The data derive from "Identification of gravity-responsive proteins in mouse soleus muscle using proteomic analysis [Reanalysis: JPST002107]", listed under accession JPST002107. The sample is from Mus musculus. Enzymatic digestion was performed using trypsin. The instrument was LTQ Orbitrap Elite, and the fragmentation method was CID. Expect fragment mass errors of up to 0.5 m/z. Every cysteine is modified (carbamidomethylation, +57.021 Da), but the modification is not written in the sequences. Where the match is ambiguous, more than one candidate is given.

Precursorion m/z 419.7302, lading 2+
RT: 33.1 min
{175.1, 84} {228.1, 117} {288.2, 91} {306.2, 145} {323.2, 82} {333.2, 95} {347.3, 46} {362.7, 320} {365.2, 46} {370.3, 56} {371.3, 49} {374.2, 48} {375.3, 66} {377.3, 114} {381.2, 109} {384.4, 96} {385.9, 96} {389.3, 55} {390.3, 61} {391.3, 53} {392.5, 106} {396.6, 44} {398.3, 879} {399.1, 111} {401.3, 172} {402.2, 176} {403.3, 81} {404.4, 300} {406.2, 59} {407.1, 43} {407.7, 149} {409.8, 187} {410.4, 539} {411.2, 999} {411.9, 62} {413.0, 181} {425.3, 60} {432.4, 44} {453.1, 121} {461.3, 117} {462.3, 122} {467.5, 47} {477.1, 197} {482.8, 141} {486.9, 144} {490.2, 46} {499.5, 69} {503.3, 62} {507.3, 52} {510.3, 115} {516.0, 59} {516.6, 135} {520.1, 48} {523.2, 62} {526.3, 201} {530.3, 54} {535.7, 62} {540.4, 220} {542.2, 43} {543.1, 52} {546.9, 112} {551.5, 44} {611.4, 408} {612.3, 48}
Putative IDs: unidentified
Neutral mass: 837.446 Da